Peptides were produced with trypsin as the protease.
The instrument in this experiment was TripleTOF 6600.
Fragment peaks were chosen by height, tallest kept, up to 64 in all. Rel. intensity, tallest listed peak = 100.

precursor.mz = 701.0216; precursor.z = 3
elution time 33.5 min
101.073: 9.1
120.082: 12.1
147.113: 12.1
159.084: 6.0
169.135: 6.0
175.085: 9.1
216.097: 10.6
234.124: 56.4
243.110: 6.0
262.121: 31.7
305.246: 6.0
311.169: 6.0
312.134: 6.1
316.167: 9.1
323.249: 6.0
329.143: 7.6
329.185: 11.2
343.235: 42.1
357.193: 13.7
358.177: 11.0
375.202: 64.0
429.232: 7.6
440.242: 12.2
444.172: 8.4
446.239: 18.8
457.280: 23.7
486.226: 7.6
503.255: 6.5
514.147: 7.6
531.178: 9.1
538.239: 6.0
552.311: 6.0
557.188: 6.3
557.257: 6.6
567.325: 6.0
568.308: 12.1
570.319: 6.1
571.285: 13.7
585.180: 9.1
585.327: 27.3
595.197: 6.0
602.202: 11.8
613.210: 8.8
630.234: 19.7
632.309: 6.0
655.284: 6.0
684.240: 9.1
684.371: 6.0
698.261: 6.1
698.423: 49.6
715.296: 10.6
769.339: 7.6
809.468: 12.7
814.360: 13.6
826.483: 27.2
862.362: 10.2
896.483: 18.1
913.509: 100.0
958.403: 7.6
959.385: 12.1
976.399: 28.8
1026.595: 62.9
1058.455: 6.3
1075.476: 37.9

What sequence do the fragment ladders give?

The precursor at m/z 701.0216, charge 3+, has a neutral mass of 2100.043 Da.

y series, read from the C-terminus, beginning at water plus a proton (19.018):
y1 147.113: +128.095 = K
y3 343.235: +196.122 = a gap that could be P + V
y4 457.280: +114.045 = N
y5 585.327: +128.047 = Q
y6 698.423: +113.096 = L/I
y7 826.483: +128.060 = Q
y8 913.509: +87.026 = S
y9 1026.595: +113.086 = L/I
Interval from the last y ion to the full peptide (MH+): 1074.46 = a gap, not read here

Here is the b series, read from the N-terminus and starting from a proton (1.007):
b2 262.121: +261.114 = a gap that could be F + N
b3 375.202: +113.081 = L/I
b4 446.239: +71.037 = A
b5 503.255: +57.016 = G
b6 632.309: +129.054 = E
b8 862.362: +230.053 = maybe D + D
b9 976.399: +114.037 = N
b10 1075.476: +99.077 = V

These steps get as far as <261.114>LAGE<230.053>NVLSQLQN<196.122>K, leaving the gaps open. Any L could be I.

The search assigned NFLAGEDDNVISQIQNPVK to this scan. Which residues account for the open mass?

NF accounts for the 261.114 gap (calc. 261.111).
DD accounts for the 230.053 gap (calc. 230.054).
PV accounts for the 196.122 gap (calc. 196.121).
The peptide's calculated mass is 2100.049 Da.

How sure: 99%
Peak identities:
120.082  immonium F
147.113  y1
216.097  internal SQ
234.124  a2
243.110  internal QN
262.121  b2
329.185  internal ISQ
343.235  y3
357.193  b3-18
358.177  b3-17
375.202  b3
440.242  y4-17
444.172  internal DDNV
446.239  b4
457.280  y4
486.226  b5-17
503.255  b5
568.308  y5-17
585.327  y5
632.309  b6
698.423  y6
826.483  y7
862.362  b8
896.483  y8-17
913.509  y8
958.403  b9-18
959.385  b9-17
976.399  b9
1026.595  y9
1058.455  b10-17
1075.476  b10